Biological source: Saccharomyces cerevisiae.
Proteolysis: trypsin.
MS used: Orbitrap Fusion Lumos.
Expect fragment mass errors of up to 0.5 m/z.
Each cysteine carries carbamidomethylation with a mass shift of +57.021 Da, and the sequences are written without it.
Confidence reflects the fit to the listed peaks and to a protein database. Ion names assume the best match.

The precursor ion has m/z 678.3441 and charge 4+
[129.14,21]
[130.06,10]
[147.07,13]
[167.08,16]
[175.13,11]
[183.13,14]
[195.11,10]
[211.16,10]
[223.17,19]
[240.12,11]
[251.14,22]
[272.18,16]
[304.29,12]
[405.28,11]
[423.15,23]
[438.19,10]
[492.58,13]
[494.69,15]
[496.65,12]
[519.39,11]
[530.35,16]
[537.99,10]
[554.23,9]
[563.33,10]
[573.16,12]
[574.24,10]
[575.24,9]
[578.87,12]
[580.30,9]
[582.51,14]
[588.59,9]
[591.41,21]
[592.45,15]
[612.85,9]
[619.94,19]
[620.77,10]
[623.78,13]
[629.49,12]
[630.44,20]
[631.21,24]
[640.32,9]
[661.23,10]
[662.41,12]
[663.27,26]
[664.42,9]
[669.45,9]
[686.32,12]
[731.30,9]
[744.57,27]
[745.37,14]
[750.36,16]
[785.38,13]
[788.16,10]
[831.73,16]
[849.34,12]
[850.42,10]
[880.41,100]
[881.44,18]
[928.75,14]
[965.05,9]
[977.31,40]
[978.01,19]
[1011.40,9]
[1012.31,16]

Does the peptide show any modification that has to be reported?
Yes, the peptide has phosphorylation on S8.

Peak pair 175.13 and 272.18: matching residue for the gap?
A residue mass of 97.05, that of proline (P), matches the observed gap of 97.05.

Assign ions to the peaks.
175.13 is y1+ +R, 272.18 is y2+ +P, 582.51 is y5+ +GPR, 744.57 is y13++, 788.16 is y14++ +S, 831.73 is y15++ +S, 880.41 is y16++ +P, 928.75 is y17++ +P, 1012.31 is y18++ +S(ph), 251.14 is b2+ +HI, 423.15 is b4+ +AT, 591.41 is b6+ +PA, 750.36 is y7-H2O+, 405.28 is b4-H2O+, 223.17 is a2+, 563.33 is b12-H3PO4++ or a6+

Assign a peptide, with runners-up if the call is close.
HIATPAPS(ph)PPSSPQLMHLGEGPRPR, probability 98%

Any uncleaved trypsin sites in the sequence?
Count: 0.

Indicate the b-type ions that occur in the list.
b2, b4 and b6.

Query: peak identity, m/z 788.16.
m/z 788.16 is identified as y14++, representing the last 14 residues (SPQLMHLGEGPRPR), charge 2+.